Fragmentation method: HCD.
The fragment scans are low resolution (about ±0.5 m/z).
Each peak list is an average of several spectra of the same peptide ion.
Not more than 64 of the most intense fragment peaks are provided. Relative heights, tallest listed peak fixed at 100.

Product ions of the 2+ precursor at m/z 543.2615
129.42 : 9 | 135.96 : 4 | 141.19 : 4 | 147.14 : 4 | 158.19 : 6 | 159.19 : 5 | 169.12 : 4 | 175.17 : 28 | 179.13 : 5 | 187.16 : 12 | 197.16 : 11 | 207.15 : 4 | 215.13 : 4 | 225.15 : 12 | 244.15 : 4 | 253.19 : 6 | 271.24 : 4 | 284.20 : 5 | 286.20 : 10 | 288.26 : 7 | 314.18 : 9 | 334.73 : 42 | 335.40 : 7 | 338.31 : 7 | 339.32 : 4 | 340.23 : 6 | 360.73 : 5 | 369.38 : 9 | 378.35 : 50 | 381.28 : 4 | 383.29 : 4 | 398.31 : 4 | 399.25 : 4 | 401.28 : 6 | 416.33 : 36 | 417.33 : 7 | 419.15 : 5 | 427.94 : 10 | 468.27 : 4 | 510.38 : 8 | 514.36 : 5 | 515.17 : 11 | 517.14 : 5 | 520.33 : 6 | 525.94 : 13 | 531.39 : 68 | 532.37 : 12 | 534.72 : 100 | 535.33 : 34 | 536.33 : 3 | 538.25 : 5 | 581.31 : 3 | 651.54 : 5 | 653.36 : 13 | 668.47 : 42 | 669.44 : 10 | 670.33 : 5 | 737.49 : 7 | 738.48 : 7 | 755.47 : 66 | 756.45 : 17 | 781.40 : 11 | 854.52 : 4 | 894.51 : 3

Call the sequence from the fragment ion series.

The precursor ion (m/z 543.2615, charge 2+) has a neutral mass of 1084.508 Da.

y ladder, read from the C-terminal end, beginning with water plus a proton (19.018):
y1 175.17: +156.15 = R
y2 288.26: +113.09 = L/I
y3 416.33: +128.07 = K/Q
y4 531.39: +115.06 = D
y5 668.47: +137.08 = H
y6 755.47: +87.00 = S
y7 854.52: +99.05 = V
Last y -> MH+ (whole peptide): 231.00 = a gap (could be C + K/Q, in either order)

What the steps support is [231.00]VSHD(K/Q)LR; they leave the rest open. Mass does not tell L from I, so L stands for either.

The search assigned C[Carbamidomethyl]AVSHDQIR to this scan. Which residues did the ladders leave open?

C[Carbamidomethyl]A weighs 231.068, for the gap of 231.00.
Its calculated mass is 1084.508 Da, and the precursor gives 1084.508.

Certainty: confident
What each peak is:
534.72  p-H2O 2+
531.39  y4
755.47  y6
378.35  y6 2+
668.47  y5
334.73  y5 2+
416.33  y3
175.17  y1
756.45  y6 isotope
532.37  y4 isotope
781.40  b7-NH3
669.44  y5 isotope
427.94  y7 2+
314.18  b3-NH3
369.38  y6-H2O 2+
288.26  y2
738.48  y6-NH3
737.49  y6-H2O
417.33  y3 isotope
158.19  y1-NH3
514.36  y4-NH3
670.33  b6
398.31  y3-H2O
854.52  y7
271.24  y2-NH3
894.51  b8-NH3